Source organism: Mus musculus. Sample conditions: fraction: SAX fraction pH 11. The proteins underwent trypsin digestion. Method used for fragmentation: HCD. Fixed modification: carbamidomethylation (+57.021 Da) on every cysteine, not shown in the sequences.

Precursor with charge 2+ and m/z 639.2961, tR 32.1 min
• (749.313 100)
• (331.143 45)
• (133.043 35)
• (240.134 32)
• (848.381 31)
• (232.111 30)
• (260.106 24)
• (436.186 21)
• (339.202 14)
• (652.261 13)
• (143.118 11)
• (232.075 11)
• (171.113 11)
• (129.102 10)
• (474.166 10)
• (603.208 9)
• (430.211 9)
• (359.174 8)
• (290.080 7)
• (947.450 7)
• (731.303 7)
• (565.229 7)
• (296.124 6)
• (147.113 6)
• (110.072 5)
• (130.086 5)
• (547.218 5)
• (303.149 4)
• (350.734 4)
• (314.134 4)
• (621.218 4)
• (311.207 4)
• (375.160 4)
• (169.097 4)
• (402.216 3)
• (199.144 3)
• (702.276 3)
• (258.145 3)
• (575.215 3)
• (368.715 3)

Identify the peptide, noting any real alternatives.
VACVVPSECEK (confident)

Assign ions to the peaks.
129.102 [y1-H2O], 130.086 [y1-NH3], 133.043 [Imm-C(cam)], 143.118 [a2], 147.113 [y1], 171.113 [b2], 199.144 [internal VV], 232.075 [internal AC], 232.111 [internal CV-CO], 258.145 [y2-H2O], 260.106 [internal CV], 290.080 [internal EC], 296.124 [internal PSE-H2O], 303.149 [a3], 314.134 [internal PSE], 331.143 [b3], 359.174 [internal CVV], 375.160 [y6^2+], 402.216 [a4], 430.211 [b4], 436.186 [y3], 474.166 [internal PSEC], 547.218 [y4-H2O], 565.229 [y4], 603.208 [internal PSECE], 652.261 [y5], 731.303 [y6-H2O], 749.313 [y6], 848.381 [y7], 947.450 [y8]

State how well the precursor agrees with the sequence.
The error is -1.2 ppm relative to the theoretical m/z of 639.2969.

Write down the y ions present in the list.
y1, y3, y4, y5, y6, y7 and y8.

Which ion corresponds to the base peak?
m/z 749.313 represents y6, namely the last 6 residues (PSECEK), charge 1+.